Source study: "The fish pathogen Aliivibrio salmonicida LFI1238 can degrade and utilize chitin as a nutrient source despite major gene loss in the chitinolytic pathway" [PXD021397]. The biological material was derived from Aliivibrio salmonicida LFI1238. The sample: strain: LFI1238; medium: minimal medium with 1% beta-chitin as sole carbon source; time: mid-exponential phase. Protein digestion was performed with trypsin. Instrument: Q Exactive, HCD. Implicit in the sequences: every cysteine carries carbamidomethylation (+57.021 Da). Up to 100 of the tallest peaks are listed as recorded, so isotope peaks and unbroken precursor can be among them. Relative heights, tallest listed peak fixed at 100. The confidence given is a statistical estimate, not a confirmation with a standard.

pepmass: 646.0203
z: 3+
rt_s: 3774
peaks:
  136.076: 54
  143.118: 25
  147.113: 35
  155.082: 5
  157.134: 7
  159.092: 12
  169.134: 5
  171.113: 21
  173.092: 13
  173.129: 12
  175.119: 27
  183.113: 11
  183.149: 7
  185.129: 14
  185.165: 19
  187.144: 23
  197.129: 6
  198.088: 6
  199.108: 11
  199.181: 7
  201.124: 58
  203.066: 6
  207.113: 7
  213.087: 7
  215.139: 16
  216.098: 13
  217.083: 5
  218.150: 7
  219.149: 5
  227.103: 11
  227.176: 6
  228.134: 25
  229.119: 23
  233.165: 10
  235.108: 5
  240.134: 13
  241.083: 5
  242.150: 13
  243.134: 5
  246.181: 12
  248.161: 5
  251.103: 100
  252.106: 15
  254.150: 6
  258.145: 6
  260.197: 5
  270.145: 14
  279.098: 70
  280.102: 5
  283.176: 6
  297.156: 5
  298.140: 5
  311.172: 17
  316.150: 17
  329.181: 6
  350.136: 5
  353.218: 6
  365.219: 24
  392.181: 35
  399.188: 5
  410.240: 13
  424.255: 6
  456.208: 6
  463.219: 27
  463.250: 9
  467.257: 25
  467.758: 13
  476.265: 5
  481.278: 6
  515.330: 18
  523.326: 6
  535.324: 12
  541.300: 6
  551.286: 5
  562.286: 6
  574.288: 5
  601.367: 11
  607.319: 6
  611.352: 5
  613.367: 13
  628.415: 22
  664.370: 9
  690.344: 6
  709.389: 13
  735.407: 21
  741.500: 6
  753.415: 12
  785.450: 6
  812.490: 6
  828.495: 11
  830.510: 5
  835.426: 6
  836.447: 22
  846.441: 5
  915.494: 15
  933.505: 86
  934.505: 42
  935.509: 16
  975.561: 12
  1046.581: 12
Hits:
* DYIAVGASILPTAEGIFAK (99%)
Chemical formula: C90H142N20O27 | Calculated mass: 1935.0353 Da | Intensity explained: 62% | Cleavages seen: 14 of 18 | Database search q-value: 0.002 | Protein: Alanine dehydrogenase (aladh, B6ENN0) | Position in protein: 49-67 | Peptide ends: one end was not made by the enzyme | Residues whose order the peaks leave open: D1-Y2, G6-A7, S8-I9, G15-I16
What each peak is:
mz,ion
136.076,immonium Y
143.118,internal AV-28
147.113,y1
155.082,internal TA-18
157.134,internal IA-28
171.113,internal AV
173.092,internal TA
183.113,y3(2+)
185.129,internal IA
198.088,internal GAS-18
199.108,internal PT
199.181,internal IL-28
201.124,y2-17
216.098,internal GAS
218.150,y2
227.176,internal IL
228.134,internal AVG
251.103,a2
252.106,a2 13C
270.145,internal PTA
279.098,b2
280.102,b2 13C
329.181,internal GASI
365.219,y3
392.181,b3
399.188,internal PTAE
456.208,internal PTAEG
463.219,b4
467.257,y9(2+)
467.758,y9(2+) 13C
535.324,y5
562.286,b5
664.370,y6
690.344,b7
735.407,y7
836.447,y8
915.494,y9-18
933.505,y9
934.505,y9 13C
935.509,y9 13C2
1046.581,y10